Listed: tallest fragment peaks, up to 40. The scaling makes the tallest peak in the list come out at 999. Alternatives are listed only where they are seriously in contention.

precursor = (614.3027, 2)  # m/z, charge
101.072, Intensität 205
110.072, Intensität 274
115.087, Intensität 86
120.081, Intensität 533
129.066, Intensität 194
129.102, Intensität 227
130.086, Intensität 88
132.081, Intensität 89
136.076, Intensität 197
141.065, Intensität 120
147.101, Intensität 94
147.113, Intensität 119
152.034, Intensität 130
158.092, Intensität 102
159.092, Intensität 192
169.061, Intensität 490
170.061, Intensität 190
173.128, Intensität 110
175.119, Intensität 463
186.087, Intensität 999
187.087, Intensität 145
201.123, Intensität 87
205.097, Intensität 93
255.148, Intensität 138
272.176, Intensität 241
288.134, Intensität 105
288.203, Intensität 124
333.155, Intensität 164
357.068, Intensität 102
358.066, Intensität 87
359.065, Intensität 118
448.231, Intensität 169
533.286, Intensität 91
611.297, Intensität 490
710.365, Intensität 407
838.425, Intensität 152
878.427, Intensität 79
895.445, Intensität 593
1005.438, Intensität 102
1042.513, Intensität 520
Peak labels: y1+ +R at 175.119 | y2+ +I at 288.203 | y3+ +C[+57.0215] at 448.231 | y4+ +Y at 611.297 | y5+ +V at 710.365 | y6+ +Q at 838.425 | y7+ +G at 895.445 | y8+ +F at 1042.513 | b2+ +GQ at 186.087 | b3+ +F at 333.155 | y7-NH3+ at 878.427 | b2-NH3+ at 169.061 | a2+ at 158.092 | FG internal at 205.097 | imm Q at 101.072 | imm F at 120.081 | imm Y at 136.076
Rank 1: GQFGQVYC[+57.0215]IR [0.99]
Modified residues: carbamidomethylation on C8
Monoisotopic mass: 1226.5866 Da
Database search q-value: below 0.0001
Order not shown by the fragments: G1-Q2

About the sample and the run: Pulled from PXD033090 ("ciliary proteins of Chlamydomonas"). Organism(s): Chlamydomonas reinhardtii. Sample conditions: strain: 21gr (CC-1690, mt+); genotype: wild type; material: cilia. Protease used: trypsin. Acquisition: HCD on Q Exactive HF.